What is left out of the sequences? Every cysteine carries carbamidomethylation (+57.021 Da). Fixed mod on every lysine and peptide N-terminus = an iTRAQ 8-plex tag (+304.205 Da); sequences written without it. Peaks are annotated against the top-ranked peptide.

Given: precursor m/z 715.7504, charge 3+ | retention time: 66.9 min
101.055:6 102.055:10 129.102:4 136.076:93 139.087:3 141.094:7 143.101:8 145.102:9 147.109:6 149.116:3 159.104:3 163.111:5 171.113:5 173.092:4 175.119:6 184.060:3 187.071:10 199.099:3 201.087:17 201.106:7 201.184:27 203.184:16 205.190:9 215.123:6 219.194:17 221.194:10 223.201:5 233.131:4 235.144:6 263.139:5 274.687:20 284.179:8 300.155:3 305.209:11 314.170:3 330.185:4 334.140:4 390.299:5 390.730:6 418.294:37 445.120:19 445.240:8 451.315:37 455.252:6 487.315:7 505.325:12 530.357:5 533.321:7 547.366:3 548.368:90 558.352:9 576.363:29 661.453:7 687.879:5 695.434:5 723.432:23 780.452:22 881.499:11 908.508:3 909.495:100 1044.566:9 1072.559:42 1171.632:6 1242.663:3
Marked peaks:
imm(E)	102.055
imm(Y)	136.076
int(VA)	171.113
int(AE-CO)	173.092
int(GE)	187.071
int(AE)	201.087
int(YV-CO)	235.144
int(YV)	263.139
y2++	274.687
int(VAE)	300.155
cleaved tag	305.209
int(AEI)	314.170
int(FGE)	334.140
a1	390.299
b1	418.294
y1	451.315
b2-H2O	487.315
b2	505.325
y2-H2O	530.357
y2	548.368
b3-H2O	558.352
b3	576.363
y3	661.453
a4	695.434
b4	723.432
b5	780.452
a6	881.499
b6	909.495
a7	1044.566
b7	1072.559
b8	1171.632
b9	1242.663
Top candidate: LSAFGEYVAEILPK - secure
PTMs: only the fixed ones; Calculated monoisotopic mass: 2144.2343 Da; Error: -2.3 ppm; Intensity explained: 73%; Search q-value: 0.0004; Neutral mass: 2144.229 Da

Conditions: Source species: Rattus rattus. The sample: material: INS-1E insulinoma cells; strain: INS-1E. The protease here was trypsin. These are HCD spectra acquired on LTQ Orbitrap Velos.